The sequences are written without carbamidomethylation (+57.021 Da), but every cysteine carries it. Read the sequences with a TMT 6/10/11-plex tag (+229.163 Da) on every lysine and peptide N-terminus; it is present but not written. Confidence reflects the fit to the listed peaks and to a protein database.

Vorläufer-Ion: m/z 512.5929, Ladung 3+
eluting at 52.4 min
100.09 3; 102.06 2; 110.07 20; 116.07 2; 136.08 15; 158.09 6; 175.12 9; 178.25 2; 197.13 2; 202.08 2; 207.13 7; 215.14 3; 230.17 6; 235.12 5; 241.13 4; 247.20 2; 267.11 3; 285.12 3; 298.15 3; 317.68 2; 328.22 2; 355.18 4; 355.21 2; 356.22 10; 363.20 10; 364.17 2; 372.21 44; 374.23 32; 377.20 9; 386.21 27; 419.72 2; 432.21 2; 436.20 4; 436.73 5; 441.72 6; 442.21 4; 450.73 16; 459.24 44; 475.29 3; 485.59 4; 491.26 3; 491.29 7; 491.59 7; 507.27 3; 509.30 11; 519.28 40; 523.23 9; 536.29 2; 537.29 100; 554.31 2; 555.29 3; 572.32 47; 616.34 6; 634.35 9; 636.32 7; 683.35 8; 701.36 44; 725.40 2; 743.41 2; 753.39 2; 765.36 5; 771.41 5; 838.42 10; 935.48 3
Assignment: unidentified

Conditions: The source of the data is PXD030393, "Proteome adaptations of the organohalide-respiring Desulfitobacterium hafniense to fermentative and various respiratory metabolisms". The sample under study is from Desulfitobacterium hafniense DCB-2. Desulfitobacterium hafniense strain DCB-2 was grown in six conditions (pyruvate fermentation and five respiratory combinations of electron donors: pyruvate, lactate, H2; and acceptors: fumarate, the organohalide 3-chloro-4-hydroxyphenylacetate) to identify proteins linked to each energy metabolism. Triplicate cultures (18 samples) were split over two TMT10plex sets with a pooled bridge channel, each set fractionated into 12 OFF-Gel fractions. Conditions of this sample: strain: DCB-2; material: cells; extract: OFF-Gel peptide fraction; fraction: 09. Cleavage enzyme: trypsin. Fragmentation by HCD; spectra measured on Orbitrap Fusion Lumos.